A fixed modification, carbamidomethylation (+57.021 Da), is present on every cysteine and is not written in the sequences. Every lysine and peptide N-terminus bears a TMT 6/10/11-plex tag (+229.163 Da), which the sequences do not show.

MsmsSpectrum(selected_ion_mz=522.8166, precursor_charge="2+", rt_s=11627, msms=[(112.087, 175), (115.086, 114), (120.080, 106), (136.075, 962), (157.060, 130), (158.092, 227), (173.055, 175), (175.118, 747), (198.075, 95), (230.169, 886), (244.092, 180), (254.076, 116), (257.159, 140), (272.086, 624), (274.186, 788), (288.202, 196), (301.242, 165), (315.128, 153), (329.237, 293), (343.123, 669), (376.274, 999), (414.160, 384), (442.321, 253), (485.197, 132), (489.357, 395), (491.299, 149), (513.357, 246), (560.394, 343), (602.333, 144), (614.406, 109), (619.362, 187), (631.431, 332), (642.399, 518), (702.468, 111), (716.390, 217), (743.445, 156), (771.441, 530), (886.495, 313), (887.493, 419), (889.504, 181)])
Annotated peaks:
m/z 175.118: y1+
m/z 274.186: y2+
m/z 716.390: y6+
m/z 329.237: b1+
m/z 442.321: b2+
m/z 513.357: b3+
m/z 642.399: b4+
m/z 771.441: b5+
m/z 158.092: y1-NH3+
m/z 257.159: y2-NH3+
m/z 301.242: a1+
m/z 614.406: a4+
m/z 743.445: a5+
m/z 112.087: imm. R-NH3
m/z 230.169: intact tag
Interpretation: VLAEEVR [firm, 99%]
Molecular formula: C43[13C]4H82N11[15N]O14; Precursor mass error: +0.8 ppm; Bond coverage: 6 of 6; Neutral mass: 1043.619 Da; Order not shown by the fragments: none

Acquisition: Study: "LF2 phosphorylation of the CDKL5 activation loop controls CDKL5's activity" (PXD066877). The sample material stems from Chlamydomonas reinhardtii. Conditions of this sample: method: TMT 6-plex, Q Exactive Plus. Proteins were subjected to digestion with trypsin. Dissociation method: HCD.